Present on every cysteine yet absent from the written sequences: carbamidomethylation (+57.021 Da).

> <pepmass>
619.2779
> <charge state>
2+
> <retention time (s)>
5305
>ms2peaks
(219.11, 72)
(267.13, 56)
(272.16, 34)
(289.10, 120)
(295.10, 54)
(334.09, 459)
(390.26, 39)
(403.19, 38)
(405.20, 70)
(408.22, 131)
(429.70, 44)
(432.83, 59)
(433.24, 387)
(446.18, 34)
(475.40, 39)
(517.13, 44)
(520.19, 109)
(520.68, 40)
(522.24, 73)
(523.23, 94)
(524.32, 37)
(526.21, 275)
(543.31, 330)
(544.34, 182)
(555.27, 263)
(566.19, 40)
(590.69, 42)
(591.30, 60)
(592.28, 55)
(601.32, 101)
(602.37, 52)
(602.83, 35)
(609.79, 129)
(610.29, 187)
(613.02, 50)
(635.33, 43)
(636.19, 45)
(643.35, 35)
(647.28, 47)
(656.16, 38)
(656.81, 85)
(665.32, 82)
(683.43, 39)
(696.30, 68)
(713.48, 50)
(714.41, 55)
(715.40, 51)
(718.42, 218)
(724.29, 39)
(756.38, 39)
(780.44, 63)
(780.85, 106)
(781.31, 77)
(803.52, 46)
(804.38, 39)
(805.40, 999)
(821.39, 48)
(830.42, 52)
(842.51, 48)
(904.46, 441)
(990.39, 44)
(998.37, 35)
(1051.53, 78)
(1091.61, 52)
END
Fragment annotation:
- b(3), 334.09
- y(3)-H2O, 390.26
- y(6)²⁺, 403.19
- a(4), 405.20
- y(3), 408.22
- b(4), 433.24
- b(5), 520.19
- y(8)²⁺, 526.21
- y(4), 555.27
- parent-H2O²⁺, 610.29
- b(6)-H2O, 665.32
- b(6), 683.43
- y(5), 718.42
- y(6), 805.40
- b(7), 830.42
- y(7), 904.46
- b(8), 990.39
- y(8), 1051.53
- b(9), 1091.61
Candidates:
* DAFVSYFCTK (99%)
PTMs: only the fixed ones
Chemical formula: C57H80N12O17S
Theoretical neutral mass: 1236.5485 Da
Precursor error: -5.9 ppm
Intensity explained: 57%
Bonds covered: 8 of 9
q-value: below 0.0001
Organism: Prymnesium parvum
Stretches of unproven order: D1-A2

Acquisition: Biological source: Prymnesium parvum. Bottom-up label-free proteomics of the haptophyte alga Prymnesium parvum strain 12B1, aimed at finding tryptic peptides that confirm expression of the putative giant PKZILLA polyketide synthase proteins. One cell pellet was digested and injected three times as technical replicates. The sample: strain: 12B1; material: lyophilized cell pellet; extract: tryptic peptides (urea/SDS lysate). The proteins underwent trypsin digestion. Instrument: Orbitrap Fusion (fragmentation by CID). Fragments were measured at unit resolution, so match them within 0.5 m/z.